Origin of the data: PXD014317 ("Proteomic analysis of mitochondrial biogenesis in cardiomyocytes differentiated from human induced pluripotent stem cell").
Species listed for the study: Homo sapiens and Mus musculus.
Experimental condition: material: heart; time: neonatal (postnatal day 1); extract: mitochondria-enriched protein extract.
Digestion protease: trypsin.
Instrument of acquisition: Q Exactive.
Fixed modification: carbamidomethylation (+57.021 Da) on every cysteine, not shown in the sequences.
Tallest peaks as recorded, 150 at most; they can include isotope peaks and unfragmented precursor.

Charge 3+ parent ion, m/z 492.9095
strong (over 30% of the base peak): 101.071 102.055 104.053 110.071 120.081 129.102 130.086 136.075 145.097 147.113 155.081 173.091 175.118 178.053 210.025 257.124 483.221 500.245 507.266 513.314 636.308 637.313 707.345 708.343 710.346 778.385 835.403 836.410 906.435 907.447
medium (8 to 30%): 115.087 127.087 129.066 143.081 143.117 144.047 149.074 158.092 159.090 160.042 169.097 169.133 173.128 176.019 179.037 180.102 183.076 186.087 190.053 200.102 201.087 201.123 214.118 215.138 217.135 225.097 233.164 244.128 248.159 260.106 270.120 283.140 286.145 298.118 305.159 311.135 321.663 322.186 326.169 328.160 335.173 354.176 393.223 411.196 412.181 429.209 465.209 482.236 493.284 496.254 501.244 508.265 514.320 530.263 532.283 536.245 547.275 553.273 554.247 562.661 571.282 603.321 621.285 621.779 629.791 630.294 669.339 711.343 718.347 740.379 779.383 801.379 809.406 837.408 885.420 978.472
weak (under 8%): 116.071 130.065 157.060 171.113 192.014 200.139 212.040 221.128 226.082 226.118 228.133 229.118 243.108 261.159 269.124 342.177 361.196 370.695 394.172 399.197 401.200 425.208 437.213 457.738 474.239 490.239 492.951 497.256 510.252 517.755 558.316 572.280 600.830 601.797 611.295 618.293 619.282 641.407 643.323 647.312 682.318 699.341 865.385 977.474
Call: TAAANAAAGAAENAFR
Match confidence: 99%
Modifications: none
Chemical formula: C61H97N21O22
Calculated mass: 1475.7117 Da
Mass error: -3.4 ppm
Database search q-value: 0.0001
Peak labels:
m/z 175.118: y1
m/z 322.186: y2
m/z 393.223: y3
m/z 507.266: y4
m/z 636.308: y5
m/z 707.345: y6
m/z 354.176: y6^2+
m/z 778.385: y7
m/z 835.403: y8
m/z 906.435: y9
m/z 977.474: y10
m/z 173.091: b2
m/z 244.128: b3
m/z 429.209: b5
m/z 500.245: b6
m/z 571.282: b7
m/z 699.341: b9
m/z 158.092: y1-NH3
m/z 305.159: y2-NH3
m/z 490.239: y4-NH3
m/z 618.293: y5-H2O
m/z 619.282: y5-NH3
m/z 155.081: b2-H2O
m/z 226.118: b3-H2O
m/z 411.196: b5-H2O
m/z 412.181: b5-NH3
m/z 482.236: b6-H2O
m/z 483.221: b6-NH3
m/z 553.273: b7-H2O
m/z 682.318: b9-NH3
m/z 145.097: a2
m/z 101.071: AG-CO internal
m/z 115.087: AA-CO internal
m/z 129.066: AG internal
m/z 143.081: AA internal
m/z 183.076: AE-H2O internal
m/z 186.087: AN internal
m/z 200.102: AAG internal
m/z 201.087: AE internal
m/z 214.118: AAA internal
m/z 257.124: AAN internal
m/z 328.160: AAAN internal
m/z 102.055: E immonium
m/z 120.081: F immonium
m/z 501.244: b6 13C
m/z 508.265: y4 13C
m/z 572.280: b7 13C
m/z 637.313: y5 13C
m/z 708.343: y6 13C
m/z 779.383: y7 13C
m/z 836.410: y8 13C
m/z 837.408: y8 13C2